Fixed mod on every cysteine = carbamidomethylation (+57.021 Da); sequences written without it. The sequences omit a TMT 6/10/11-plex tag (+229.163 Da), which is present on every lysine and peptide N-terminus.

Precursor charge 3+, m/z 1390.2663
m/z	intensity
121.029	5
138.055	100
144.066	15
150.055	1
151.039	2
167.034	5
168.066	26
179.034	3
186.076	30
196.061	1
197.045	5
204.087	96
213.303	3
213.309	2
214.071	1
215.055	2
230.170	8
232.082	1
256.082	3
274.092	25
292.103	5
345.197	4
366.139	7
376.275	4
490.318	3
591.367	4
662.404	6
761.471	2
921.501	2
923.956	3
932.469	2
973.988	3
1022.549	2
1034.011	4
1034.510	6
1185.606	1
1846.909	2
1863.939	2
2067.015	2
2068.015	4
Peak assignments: y1 376.275; y2 490.318; y3 591.367; y4 662.404; y5 761.471; y6 921.501; y7 1022.549; y8 1185.606; b1 345.197; oxonium HexNAc fragment 138.055; oxonium HexNAc fragment 144.066; oxonium HexNAc-2H2O 168.066; oxonium HexNAc-H2O 186.076; oxonium HexNAc 204.087; oxonium HexHexNAc 366.139; Y0^2 932.469; Y1^2 1034.011; Y0 1863.939; Y1 2067.015; tag ion 230.170; Y1^2+i 1034.510; Y1+i 2068.015
Matches:
#1 DYGNYTCVATNK carrying about 2305 Da of N-glycan of unsettled composition, probability 90%

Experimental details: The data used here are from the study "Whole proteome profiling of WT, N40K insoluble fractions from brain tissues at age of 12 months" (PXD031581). The sample material stems from Mus musculus. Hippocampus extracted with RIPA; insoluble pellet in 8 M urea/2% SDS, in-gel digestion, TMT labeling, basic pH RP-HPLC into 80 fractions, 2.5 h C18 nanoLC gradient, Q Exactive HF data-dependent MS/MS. Sample details: run type: fraction series; material: hippocampus; time: 12 months of age; extract: RIPA-insoluble fraction (8 M urea, 2% SDS); tmt mix: wild type and N40K transgenic; fraction: 35. enzyme=trypsin. Run on Q Exactive HF, fragmented with HCD.